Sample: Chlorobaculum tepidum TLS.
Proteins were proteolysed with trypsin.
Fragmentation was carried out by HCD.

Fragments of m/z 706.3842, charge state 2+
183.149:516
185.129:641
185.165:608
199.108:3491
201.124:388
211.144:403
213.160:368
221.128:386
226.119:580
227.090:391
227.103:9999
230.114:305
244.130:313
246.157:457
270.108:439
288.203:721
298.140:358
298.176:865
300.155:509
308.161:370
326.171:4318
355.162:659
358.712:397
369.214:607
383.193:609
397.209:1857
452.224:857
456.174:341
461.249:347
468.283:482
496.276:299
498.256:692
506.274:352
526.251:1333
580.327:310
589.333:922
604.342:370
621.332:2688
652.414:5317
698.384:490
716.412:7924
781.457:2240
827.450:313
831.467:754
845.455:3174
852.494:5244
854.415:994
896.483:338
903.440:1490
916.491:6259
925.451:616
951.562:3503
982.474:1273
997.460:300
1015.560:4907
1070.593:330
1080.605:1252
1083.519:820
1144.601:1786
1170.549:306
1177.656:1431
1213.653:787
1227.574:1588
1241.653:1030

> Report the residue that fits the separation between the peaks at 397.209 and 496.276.
Taking the difference yields 99.067, in agreement with valine (V), residue mass 99.068.

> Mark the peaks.
246.16 is y2, 298.14 is int(AEP), 300.16 is int(EVA), 308.16 is int(PEV-H2O), 326.17 is int(PEV), 358.71 is y6++, 369.21 is a4, 397.21 is b4, 468.28 is a5, 496.28 is b5, 506.27 is y4, 526.25 is int(PEVAE), 589.33 is y11-CH4SO++, 621.33 is y11++, 652.41 is y6-CH4SO, 716.41 is y6, 781.46 is y7-CH4SO, 827.45 is y7-H2O, 845.46 is y7, 852.49 is y8-CH4SO, 916.49 is y8, 951.56 is y9-CH4SO, 1015.56 is y9, 1080.61 is y10-CH4SO, 1144.60 is y10, 1177.66 is y11-CH4SO, 1241.65 is y11

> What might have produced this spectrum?
1. GIPEVAEPIM(ox)IAR	firm, 99%

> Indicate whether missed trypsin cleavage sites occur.
No missed cleavages.

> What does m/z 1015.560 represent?
m/z 1015.560 = y9; the last 9 residues (VAEPIMIAR), charge 1+.

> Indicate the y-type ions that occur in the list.
y2, y4, y6, y7, y8, y9, y10 and y11.